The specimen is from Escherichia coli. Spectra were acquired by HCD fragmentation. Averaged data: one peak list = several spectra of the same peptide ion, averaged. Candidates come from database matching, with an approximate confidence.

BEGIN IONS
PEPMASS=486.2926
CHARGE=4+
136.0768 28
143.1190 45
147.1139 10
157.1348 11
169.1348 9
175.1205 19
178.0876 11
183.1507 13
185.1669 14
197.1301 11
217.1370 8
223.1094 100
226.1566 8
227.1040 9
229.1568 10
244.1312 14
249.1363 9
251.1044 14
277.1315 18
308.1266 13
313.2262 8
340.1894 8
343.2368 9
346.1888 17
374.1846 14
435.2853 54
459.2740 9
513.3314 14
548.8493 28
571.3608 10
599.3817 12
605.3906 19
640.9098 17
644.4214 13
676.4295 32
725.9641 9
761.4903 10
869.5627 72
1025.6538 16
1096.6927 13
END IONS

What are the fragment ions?
175.1205 y1, 869.5627 y7, 435.2853 y7++, 1025.6538 y9, 513.3314 y9++, 1096.6927 y10, 548.8493 y10++, 605.3906 y11++, 640.9098 y12++, 676.4295 y13++, 725.9641 y14++, 761.4903 y15++, 251.1044 b2, 308.1266 b3, 223.1094 a2, 169.1348 internal VP-CO, 197.1301 internal VP, 226.1566 internal PK, 136.0768 immonium Y

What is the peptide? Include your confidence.
SYGLAVAALAGVPKEVIKR, very strong, 99%